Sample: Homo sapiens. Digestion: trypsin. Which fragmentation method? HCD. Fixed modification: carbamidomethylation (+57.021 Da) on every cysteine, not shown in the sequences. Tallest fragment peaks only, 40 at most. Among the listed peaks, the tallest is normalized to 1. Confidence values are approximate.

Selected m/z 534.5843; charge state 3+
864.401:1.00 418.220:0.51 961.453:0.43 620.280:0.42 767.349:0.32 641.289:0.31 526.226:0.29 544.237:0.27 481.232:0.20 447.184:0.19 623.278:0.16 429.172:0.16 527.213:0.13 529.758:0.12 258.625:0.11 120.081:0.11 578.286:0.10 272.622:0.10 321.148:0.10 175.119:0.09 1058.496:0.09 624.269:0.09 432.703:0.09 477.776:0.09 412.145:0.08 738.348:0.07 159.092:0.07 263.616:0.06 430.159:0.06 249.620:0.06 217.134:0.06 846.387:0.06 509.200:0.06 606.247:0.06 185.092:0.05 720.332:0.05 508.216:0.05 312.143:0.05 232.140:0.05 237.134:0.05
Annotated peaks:
immonium F	120.081
immonium W	159.092
y1	175.119
internal SP	185.092
y2	232.140
y3	418.220
b5-18	429.172
b5-17	430.159
y7^2	432.703
b5	447.184
y8^2	481.232
b6-18	526.226
b6-17	527.213
y9^2	529.758
b6	544.237
y10^2	578.286
y5	620.280
b7-18	623.278
b7-17	624.269
b7	641.289
b8-18	720.332
b8	738.348
y6	767.349
y7-18	846.387
y7	864.401
y8	961.453
Best candidate: SGTNSPPPPFSDWGR (99%)
Mods: none; Calculated mass: 1600.7270 Da; Explained intensity: 84%; Taxon: Homo sapiens; Measured neutral mass: 1600.731 Da; Order taken from the database: S1-S5, S11-D12